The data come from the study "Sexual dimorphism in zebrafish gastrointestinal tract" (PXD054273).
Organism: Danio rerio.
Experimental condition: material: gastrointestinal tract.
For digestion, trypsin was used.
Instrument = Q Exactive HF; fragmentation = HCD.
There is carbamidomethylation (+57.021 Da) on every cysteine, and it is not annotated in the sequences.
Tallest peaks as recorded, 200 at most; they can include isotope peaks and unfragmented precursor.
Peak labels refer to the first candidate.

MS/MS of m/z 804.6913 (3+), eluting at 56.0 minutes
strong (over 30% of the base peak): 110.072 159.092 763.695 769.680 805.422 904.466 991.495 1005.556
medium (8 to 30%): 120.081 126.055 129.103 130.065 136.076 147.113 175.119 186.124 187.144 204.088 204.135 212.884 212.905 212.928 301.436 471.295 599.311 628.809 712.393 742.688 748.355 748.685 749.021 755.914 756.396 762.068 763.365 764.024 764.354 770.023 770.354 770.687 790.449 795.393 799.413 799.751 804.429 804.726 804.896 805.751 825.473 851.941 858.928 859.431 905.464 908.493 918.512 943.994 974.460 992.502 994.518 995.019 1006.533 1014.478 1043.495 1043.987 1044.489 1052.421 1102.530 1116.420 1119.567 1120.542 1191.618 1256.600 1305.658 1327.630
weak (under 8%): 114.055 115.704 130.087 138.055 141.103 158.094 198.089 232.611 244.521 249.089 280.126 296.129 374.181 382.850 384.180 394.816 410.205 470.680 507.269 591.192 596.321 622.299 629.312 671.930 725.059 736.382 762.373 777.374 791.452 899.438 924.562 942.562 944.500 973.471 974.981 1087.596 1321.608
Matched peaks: 147.113 y1 +K; 204.135 y2 +G; 471.295 y5 +PGI; 790.449 y7 +YR; 918.512 y8 +Q; 1005.556 y9 +S; 1191.618 y10 +W; 596.321 y10++; 1305.658 y11 +N; 858.928 y14++ +YFT; 129.103 y1-H2O; 130.087 y1-NH3; 186.124 y2-H2O; 120.081 imm F; 136.076 imm Y; 159.092 imm W; 791.452 y7 13C; 859.431 y14++ 13C
Assignment: SMEMGCYFTNWSQYRPGIGK - probable, 90%
Calculated monoisotopic mass: 2411.0497 Da
Backbone bonds with an ion: 9 of 19
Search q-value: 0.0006
Protein: chitinase (chia.2, Q6P006)
Residues: 20-39
Neutral mass: 2411.052 Da
Specificity: one end was not made by the enzyme
Residues the ladder does not order: S1-C6, Y7-T9, Y14-R15, P16-I18